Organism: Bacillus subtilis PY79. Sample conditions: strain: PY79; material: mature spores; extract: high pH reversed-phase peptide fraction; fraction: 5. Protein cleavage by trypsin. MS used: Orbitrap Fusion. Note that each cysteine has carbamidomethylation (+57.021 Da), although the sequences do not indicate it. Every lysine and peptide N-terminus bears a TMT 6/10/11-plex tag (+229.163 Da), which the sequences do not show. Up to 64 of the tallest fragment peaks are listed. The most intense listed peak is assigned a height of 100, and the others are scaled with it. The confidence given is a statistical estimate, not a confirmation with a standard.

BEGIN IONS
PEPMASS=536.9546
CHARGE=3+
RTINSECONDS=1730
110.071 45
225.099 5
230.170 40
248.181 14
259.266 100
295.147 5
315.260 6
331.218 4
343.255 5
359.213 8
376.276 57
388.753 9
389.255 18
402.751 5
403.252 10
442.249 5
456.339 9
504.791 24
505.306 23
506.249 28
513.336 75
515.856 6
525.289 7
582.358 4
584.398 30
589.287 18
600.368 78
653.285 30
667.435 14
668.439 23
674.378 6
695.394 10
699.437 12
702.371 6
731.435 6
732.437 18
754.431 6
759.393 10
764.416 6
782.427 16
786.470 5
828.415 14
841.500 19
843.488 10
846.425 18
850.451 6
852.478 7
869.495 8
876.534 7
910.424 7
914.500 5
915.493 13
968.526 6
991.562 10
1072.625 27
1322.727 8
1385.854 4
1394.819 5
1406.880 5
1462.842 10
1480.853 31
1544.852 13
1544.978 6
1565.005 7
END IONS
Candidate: EM(ox)M(ox)LGSVSHK (almost certain)
Modifications: oxidation on M2 and oxidation on M3
Precursor mass error: +0.2 ppm
Bonds covered: 9 of 9
Protein match: Universal stress protein YxiE (yxiE, P42297)
Position in protein: 126-135
Taxon: Bacillus subtilis
Interpreted peaks:
- 110.071: immonium H
- 230.170: intact tag
- 331.218: a1
- 359.213: b1
- 376.276: y1
- 442.249: b2-CH4SO
- 506.249: b2
- 513.336: y2
- 582.358: y3-H2O
- 589.287: b3-CH4SO
- 600.368: y3
- 653.285: b3
- 699.437: y4
- 702.371: b4-CH4SO
- 759.393: b5-CH4SO
- 786.470: y5
- 843.488: y6
- 846.425: b6-CH4SO
- 910.424: b6